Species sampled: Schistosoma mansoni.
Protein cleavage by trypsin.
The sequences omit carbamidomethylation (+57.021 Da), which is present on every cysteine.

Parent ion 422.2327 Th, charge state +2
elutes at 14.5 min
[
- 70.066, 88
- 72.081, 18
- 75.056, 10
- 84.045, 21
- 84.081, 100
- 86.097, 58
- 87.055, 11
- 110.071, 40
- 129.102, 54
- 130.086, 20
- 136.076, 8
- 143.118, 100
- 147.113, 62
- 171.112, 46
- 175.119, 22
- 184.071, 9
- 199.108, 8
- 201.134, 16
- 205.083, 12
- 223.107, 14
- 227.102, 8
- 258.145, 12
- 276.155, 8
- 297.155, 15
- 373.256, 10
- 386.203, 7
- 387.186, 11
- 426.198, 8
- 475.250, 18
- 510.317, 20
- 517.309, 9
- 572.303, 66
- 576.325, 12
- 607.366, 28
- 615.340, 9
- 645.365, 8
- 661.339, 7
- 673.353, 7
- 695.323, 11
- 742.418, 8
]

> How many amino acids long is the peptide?
Number of residues: 8.

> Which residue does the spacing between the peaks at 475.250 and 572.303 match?
Observed 97.053, residue mass 97.053, matched to proline (P).

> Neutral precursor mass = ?
842.451 Da, where the mass equals 2 times (m/z − 1.00728).

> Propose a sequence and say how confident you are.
{"GITPAQEK": "99%"}

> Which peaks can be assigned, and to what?
a2 at 143.118; imm K-NH3 at 84.081; imm P at 70.066; y5 at 572.303; y1 at 147.113; imm L/I at 86.097; y1-H2O at 129.102; b2 at 171.112; imm E-H2O at 84.045; y1-NH3 at 130.086; y4 at 475.250; internal-PAQ at 297.155; y2-H2O at 258.145; y3-NH3 at 387.186; internal-TP at 199.108; internal-PAQE at 426.198; y2 at 276.155; y3-H2O at 386.203; y6 at 673.353

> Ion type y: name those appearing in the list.
y1, y2, y4, y5 and y6.

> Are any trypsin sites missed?
None.

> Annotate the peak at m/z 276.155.
The identity of the m/z 276.155 peak is y2: the last 2 residues (EK), charge 1+.